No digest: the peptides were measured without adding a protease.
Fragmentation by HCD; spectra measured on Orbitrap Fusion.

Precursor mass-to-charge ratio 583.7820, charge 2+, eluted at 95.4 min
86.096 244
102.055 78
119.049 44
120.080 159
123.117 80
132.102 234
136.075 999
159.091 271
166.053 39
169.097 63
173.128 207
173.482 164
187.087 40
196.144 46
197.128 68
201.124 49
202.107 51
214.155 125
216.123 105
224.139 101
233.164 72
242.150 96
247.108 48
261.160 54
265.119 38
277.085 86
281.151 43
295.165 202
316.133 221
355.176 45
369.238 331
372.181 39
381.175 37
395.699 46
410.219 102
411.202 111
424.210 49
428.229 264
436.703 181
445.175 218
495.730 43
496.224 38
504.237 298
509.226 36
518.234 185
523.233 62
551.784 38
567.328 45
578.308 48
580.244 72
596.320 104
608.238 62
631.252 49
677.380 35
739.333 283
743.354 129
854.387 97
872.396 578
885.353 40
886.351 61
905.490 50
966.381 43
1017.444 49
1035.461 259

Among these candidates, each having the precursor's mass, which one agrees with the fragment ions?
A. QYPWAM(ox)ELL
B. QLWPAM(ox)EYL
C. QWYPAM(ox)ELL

Chosen: B (QLWPAM(ox)EYL). The counts of b and y ions that match are 2 for A, 10 for B and 2 for C.

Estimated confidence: firm
What each peak is:
m/z 132.10: y1
m/z 295.17: y2
m/z 424.21: y3
m/z 739.33: y6
m/z 242.15: b2
m/z 428.23: b3
m/z 596.32: b5
m/z 743.35: b6
m/z 872.40: b7
m/z 1035.46: b8
m/z 224.14: b2-H2O
m/z 410.22: b3-H2O
m/z 411.20: b3-NH3
m/z 578.31: b5-H2O
m/z 854.39: b7-H2O
m/z 1017.44: b8-H2O
m/z 214.16: a2
m/z 551.78: precursor-CH4SO^2+
m/z 169.10: internal PA
m/z 277.09: internal M(ox)E
m/z 316.13: internal PAM(ox)
m/z 355.18: internal WPA
m/z 445.18: internal PAM(ox)E
m/z 608.24: internal PAM(ox)EY
m/z 86.10: Imm-L/I
m/z 102.06: Imm-E
m/z 136.08: Imm-Y
m/z 159.09: Imm-W